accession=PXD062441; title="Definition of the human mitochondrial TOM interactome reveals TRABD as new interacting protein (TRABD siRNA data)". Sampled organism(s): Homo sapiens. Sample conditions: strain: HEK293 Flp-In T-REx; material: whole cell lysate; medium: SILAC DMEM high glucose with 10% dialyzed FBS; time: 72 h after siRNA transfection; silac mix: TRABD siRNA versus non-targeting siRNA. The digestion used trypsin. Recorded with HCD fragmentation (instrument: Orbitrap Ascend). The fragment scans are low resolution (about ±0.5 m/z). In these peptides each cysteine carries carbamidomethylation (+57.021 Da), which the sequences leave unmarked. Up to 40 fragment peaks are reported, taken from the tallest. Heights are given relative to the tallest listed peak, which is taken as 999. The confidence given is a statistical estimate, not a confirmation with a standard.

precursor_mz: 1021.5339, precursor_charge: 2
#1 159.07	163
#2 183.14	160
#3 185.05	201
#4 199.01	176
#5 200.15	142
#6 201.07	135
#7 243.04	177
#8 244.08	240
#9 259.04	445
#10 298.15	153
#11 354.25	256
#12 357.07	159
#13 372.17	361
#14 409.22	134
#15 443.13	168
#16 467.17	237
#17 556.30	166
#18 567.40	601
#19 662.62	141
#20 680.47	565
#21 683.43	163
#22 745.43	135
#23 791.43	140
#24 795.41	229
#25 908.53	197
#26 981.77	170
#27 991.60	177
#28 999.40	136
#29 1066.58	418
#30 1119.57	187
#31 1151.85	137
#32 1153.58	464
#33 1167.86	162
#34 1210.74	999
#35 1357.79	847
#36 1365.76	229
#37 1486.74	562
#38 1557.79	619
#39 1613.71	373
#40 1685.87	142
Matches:
* EELLAEFGSGTLDLPALTR(+10.01): 99%
PTMs: a heavy SILAC label on R19
Calculated mass: 2041.0607 Da
Precursor mass error: -3.7 ppm
Protein match: Epiplakin (EPPK1, P58107)
Order not shown by the fragments: G10-T11, P15-T18
Peak assignments: 185.05 y1, 567.40 y5, 680.47 y6, 795.41 y7, 908.53 y8, 1066.58 y10, 1153.58 y11, 1210.74 y12, 1357.79 y13, 1486.74 y14, 1557.79 y15, 259.04 b2, 372.17 b3, 556.30 b5, 991.60 y9-H2O, 354.25 b3-H2O, 467.17 b4-H2O